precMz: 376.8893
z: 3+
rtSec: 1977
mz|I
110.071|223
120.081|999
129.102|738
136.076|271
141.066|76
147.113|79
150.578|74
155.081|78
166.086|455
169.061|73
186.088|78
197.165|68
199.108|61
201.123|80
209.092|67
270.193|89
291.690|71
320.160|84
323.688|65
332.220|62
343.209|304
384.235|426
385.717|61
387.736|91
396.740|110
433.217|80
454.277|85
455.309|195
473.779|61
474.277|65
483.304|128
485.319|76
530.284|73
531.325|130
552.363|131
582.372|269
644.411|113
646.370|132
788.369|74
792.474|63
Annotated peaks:
166.086	y1
320.160	y3
455.309	b4
552.363	b5
332.220	b6-17^2
792.474	b7-17
396.740	b7-17^2
473.779	b9-17^2
120.081	immonium F
474.277	b9-17^2 13C
Ranked matches:
- KLRGPKEPGF: probable
Mods: none | Calculated monoisotopic mass: 1127.6451 Da | Error: +0.8 ppm | Intensity explained: 34% | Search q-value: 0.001 | Protein: Trinucleotide repeat-containing gene 18 protein (TNRC18, O15417) | Measured neutral mass: 1127.646 Da | Residues whose order the peaks leave open: K1-G4, K6-E7, P8-G9

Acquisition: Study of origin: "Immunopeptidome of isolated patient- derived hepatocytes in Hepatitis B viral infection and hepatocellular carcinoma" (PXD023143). The sample was taken from Homo sapiens. Recorded for this sample: extract: HLA-I bound peptides (immunoprecipitation). A protease was not used on the sample before the peptides were measured. Instrument and fragmentation method: Orbitrap Fusion Lumos, HCD.